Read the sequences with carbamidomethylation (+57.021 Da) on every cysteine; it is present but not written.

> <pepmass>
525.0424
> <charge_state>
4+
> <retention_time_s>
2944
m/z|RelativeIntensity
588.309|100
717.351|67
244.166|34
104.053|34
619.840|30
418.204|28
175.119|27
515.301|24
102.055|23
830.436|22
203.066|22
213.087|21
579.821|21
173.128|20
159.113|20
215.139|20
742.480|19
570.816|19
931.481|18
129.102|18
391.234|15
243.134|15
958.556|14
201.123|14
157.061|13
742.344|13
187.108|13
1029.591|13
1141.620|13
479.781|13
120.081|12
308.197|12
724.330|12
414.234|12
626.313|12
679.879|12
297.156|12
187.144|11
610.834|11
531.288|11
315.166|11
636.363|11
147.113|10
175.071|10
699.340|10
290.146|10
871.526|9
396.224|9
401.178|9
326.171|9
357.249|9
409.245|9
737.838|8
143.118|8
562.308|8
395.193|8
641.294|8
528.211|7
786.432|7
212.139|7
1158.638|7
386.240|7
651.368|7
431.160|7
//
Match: VSVGAPDLSLEASEGSIKLPK
Estimated probability: 99%
Runners-up: none close
Chemical formula: C92H157N23O32; Monoisotopic mass: 2096.1365 Da; Explained intensity: 33%; Protein match: Neuroblast differentiation-associated protein AHNAK (AHNAK, Q09666); Position in protein: 5385-5405; Organism: Homo sapiens; Neutral mass: 2096.140 Da; Residues whose order the peaks leave open: V1-S2, V3-A5, P6-D7, G15-K18
Explained peaks: {"y2": 244.17, "y10++": 515.30, "imm(E)": 102.06, "y11++": 579.82, "a2": 159.11, "y7": 742.48, "y11-H2O++": 570.82, "y1-H2O": 129.10, "y9": 958.56, "b2": 187.11, "y10": 1029.59, "y9++": 479.78, "b5": 414.23, "b7": 626.31, "y13++": 679.88, "int SVGA": 315.17, "y12++": 636.36, "y1": 147.11, "y8": 871.53, "b5-H2O": 396.22, "int PDL": 326.17, "y3": 357.25, "y11": 1158.64, "a5": 386.24}

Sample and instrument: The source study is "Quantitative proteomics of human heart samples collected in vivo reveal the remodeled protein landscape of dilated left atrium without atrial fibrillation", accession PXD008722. The sample analysed here came from Homo sapiens. Sample conditions: material: right atrium biopsy; clinical group: mitral valve regurgitation; fraction: 7. Enzyme used for proteolysis: trypsin. The instrument in this experiment was Q Exactive; ions were fragmented by HCD.